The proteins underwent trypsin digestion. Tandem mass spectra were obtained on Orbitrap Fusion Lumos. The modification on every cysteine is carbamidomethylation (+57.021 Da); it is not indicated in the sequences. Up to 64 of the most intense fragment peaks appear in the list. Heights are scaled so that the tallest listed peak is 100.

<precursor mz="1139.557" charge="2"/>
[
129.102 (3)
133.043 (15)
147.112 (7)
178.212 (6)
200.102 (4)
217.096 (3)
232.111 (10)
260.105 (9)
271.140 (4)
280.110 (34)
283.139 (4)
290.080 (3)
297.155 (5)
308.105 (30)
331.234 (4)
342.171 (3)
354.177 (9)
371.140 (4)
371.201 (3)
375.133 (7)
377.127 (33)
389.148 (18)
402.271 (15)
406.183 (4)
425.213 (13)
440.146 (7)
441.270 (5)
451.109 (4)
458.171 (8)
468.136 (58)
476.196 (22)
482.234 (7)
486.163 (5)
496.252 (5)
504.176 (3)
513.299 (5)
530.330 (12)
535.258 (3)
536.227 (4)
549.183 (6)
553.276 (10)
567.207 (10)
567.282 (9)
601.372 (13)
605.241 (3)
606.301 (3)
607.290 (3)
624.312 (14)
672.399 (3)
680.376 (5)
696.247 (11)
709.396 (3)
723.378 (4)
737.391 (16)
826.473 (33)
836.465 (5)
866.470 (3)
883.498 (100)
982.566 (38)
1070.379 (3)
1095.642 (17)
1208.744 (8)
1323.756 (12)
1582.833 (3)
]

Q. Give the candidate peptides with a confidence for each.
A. {"CFCVECVDLLVGPGAAQAAIK": "99%"}

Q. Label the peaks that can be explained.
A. 147.112 = y1 | 331.234 = y3 | 402.271 = y4 | 530.330 = y5 | 601.372 = y6 | 672.399 = y7 | 826.473 = y9 | 883.498 = y10 | 982.566 = y11 | 1095.642 = y12 | 1208.744 = y13 | 1323.756 = y14 | 1582.833 = y16 | 308.105 = b2 | 468.136 = b3 | 567.207 = b4 | 696.247 = b5 | 1070.379 = b8 | 129.102 = y1-H2O | 513.299 = y5-NH3 | 866.470 = y10-NH3 | 133.043 = a1 | 280.110 = a2 | 440.146 = a3 | 200.102 = int AQ | 232.111 = int CV-CO | 260.105 = int CV | 271.140 = int AAQ | 283.139 = int GPGA | 290.080 = int EC | 297.155 = int PGAA | 371.140 = int CVE-H2O | 375.133 = int CVD | 389.148 = int CVE | 425.213 = int PGAAQ | 441.270 = int VDLL | 496.252 = int PGAAQA | 504.176 = int ECVD

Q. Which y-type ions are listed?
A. y1, y3, y4, y5, y6, y7, y9, y10, y11, y12, y13, y14 and y16.

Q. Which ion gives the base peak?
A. The peak at m/z 883.498 comes from y10, that is, the last 10 residues (GPGAAQAAIK), charge 1+.